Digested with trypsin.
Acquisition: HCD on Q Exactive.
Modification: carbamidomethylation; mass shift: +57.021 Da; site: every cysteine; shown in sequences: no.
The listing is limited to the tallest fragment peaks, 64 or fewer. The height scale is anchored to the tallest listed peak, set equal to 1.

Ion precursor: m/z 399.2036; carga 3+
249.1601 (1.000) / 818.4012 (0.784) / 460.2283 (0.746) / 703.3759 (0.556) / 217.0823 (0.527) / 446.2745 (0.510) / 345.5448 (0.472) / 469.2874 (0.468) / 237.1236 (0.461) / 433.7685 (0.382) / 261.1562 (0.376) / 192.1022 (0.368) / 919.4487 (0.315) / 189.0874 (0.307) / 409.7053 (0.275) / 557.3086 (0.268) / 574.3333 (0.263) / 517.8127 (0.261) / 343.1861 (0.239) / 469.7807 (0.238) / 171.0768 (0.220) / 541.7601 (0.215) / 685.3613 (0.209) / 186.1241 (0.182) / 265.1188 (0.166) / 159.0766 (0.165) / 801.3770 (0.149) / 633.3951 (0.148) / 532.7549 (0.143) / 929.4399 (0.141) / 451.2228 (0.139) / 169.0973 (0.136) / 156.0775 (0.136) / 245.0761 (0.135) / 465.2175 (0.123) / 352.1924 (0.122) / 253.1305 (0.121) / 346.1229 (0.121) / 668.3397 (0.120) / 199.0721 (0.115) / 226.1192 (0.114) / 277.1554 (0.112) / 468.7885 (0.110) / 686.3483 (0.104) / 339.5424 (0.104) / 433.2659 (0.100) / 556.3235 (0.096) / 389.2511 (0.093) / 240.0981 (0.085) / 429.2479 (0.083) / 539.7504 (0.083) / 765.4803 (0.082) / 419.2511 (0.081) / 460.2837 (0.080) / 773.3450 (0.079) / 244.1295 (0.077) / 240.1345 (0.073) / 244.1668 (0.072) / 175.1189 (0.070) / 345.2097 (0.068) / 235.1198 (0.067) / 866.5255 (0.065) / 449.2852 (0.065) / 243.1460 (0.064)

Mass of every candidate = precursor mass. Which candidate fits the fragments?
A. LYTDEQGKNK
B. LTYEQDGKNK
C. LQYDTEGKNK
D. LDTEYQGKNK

A, peptide LYTDEQGKNK.

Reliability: 99%
Ion assignments: 261.1562 y2 +NK; 389.2511 y3 +K; 446.2745 y4 +G; 574.3333 y5 +Q; 703.3759 y6 +E; 352.1924 y6^2; 818.4012 y7 +D; 409.7053 y7^2; 919.4487 y8 +T; 460.2283 y8^2; 541.7601 y9^2 +Y; 277.1554 b2 +LY; 243.1460 y2-18; 244.1295 y2-17; 429.2479 y4-17; 557.3086 y5-17; 685.3613 y6-18; 686.3483 y6-17; 343.1861 y6-18^2; 801.3770 y7-17; 451.2228 y8-18^2; 532.7549 y9-18^2; 249.1601 a2; 186.1241 GK internal; 189.0874 TD-28 internal; 199.0721 TD-18 internal; 217.0823 TD internal; 237.1236 YT-28 internal; 245.0761 DE internal; 265.1188 YT internal; 346.1229 TDE internal